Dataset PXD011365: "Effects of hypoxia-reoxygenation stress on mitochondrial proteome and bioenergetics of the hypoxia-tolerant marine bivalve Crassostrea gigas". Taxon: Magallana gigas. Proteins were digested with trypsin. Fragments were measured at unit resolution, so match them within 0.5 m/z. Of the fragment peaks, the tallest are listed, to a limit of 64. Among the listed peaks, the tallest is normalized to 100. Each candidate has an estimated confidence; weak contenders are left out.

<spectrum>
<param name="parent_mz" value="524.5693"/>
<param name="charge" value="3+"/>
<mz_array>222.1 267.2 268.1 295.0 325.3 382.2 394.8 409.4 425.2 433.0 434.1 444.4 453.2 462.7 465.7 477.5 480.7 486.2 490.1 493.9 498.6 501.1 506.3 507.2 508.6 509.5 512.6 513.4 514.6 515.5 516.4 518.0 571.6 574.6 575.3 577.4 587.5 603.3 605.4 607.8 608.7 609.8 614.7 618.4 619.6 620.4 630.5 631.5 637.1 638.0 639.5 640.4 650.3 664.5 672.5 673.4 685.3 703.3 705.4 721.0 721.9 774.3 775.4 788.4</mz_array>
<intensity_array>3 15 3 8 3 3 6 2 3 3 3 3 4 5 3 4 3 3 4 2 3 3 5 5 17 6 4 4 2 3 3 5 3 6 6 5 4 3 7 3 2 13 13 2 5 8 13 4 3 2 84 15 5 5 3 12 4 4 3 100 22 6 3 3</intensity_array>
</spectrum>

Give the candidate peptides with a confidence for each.
MYENFIADFEHR
Conf.: near certain

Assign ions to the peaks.
721.0,y11²⁺
639.5,y10²⁺
267.2,a2
630.5,y10-H2O²⁺ or b10²⁺
295.0,b2 or y4²⁺
774.3,y6
703.3,y5
775.4,y6 M+1